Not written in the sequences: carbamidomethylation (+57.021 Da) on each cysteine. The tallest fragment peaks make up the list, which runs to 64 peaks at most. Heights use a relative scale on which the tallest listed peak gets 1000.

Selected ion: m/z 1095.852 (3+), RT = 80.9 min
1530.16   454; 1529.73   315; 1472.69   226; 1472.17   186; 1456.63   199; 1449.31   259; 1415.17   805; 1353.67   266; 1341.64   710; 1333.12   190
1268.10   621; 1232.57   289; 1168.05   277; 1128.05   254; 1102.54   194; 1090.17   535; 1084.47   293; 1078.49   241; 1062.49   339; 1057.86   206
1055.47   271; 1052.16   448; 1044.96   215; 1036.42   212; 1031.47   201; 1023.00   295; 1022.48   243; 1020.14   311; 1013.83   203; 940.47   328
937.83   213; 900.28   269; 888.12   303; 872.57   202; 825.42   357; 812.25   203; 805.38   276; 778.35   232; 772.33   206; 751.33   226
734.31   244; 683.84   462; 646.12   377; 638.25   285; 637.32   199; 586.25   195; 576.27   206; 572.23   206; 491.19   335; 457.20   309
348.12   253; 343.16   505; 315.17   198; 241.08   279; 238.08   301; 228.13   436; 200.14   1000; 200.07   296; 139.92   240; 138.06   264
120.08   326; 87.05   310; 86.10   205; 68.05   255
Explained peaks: 200.14 (a2) | 1415.17 (y25^2) | 1341.64 (y24^2) | 1268.10 (y23^2) | 1090.17 (precursor-17^3) | 343.16 (b3) | 683.84 (y12^2) | 228.13 (b2) | 120.08 (imm(F)) | 1529.73 (y27^2) | 87.05 (a1) | 457.20 (b4) | 1232.57 (y22^2) | 1168.05 (y21^2) | 1128.05 (b20^2) | 734.31 (b6-17) | 1078.49 (b19^2) | 751.33 (b6) | 86.10 (imm(L/I)) | 1031.47 (y9) | 315.17 (a3) | 586.25 (b5-18) | 1102.54 (y20-17^2) | 1333.12 (y24-17^2) | 1472.17 (y26^2)
Proposed sequence: NIDNFFAENEQLAMNPAHVVPGIHYSDDK - strong
Calculated monoisotopic mass: 3284.5197 Da
Cleavages seen: 10 of 28
Observed mass: 3284.534 Da
Stretches of unproven order: N1-I2, N9-A17, H18-V19, P21-K29

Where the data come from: Source organism: Morus alba. Recorded for this sample: material: suspension culture cells; extract: total protein, phenol extraction, tryptic digest; time: 24 h. The protease used was trypsin. Spectra were recorded on 6550 iFunnel Q-TOF LC/MS using CID fragmentation.